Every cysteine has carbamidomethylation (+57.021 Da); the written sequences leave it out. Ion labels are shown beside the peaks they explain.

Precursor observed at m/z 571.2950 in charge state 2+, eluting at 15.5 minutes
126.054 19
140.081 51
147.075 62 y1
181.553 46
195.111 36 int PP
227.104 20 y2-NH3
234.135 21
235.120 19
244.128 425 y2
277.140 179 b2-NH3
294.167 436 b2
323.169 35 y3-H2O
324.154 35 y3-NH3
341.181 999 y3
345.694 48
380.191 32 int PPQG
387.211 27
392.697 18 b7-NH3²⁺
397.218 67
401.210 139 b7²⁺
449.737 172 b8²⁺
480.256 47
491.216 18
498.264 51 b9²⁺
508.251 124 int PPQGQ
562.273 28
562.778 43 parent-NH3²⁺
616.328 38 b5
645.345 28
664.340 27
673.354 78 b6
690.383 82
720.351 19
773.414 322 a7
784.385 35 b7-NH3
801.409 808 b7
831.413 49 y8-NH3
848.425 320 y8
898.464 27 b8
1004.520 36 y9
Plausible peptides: {"HRPPQGQPPQ": "almost certain, 99%"}
Monoisotopic mass: 1140.5788 Da; Explained intensity: 89%; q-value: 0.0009; Source protein: Basic salivary proline-rich protein 3 (PRB3, Q04118); Protein positions: 342-351; Species: Homo sapiens; Order not fixed by the main ion series: P3-Q5

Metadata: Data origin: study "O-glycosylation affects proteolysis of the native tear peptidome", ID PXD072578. Sample source (organism): Homo sapiens. Endogenous (native) tear fluid peptides were profiled to characterise circulating O-glycopeptides and how O-glycan proximity affects proteolytic cleavage. Tear fluid from two individual donors and one pooled sample was analysed label-free without enzymatic digestion. Sample conditions: material: tear fluid; extract: endogenous peptides (10 kDa filtrate). Enzyme field: none; sample not digested. Measured on Orbitrap Eclipse (HCD).